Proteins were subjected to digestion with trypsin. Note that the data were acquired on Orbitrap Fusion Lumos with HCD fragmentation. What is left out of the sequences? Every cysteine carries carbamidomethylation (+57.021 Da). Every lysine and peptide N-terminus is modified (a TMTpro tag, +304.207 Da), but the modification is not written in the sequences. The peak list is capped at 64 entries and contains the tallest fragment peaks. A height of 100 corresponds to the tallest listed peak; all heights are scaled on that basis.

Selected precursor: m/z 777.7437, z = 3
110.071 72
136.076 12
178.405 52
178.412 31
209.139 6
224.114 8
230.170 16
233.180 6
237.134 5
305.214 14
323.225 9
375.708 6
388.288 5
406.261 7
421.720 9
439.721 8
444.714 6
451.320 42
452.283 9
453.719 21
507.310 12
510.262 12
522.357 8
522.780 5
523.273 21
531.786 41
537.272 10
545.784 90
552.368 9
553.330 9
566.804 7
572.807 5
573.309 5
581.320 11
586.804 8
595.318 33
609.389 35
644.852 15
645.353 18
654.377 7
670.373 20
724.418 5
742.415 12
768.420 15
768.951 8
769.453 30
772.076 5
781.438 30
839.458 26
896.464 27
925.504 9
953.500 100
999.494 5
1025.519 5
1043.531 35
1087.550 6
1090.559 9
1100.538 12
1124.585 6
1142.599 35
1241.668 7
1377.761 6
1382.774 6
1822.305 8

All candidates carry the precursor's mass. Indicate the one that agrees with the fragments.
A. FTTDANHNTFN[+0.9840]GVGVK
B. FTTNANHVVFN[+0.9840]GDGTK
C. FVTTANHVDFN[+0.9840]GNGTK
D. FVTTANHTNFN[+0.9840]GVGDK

(B)
How many b and y ions does each candidate match? 5 for A, 19 for B, 5 for C and 2 for D.

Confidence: firm, 99%
Fragment matches:
mz,ion
110.071,immonium H
209.139,internal HV-CO
237.134,internal HV
305.214,whole tag
451.320,y(1)
452.283,b(1)
537.272,b(7)-NH3++
545.784,b(7)++
552.368,y(2)
553.330,b(2)
586.804,b(8)-NH3++
595.318,b(8)++
609.389,y(3)
644.852,b(9)++
645.353,b(9)++ iso1
654.377,b(3)
724.418,y(4)
768.420,b(4)
772.076,prec-NH3+++
781.438,y(5)
839.458,b(5)
896.464,y(6)
925.504,a(6)
953.500,b(6)
1025.519,y(7)-H2O
1043.531,y(7)
1090.559,b(7)
1124.585,y(8)-H2O
1142.599,y(8)
1241.668,y(9)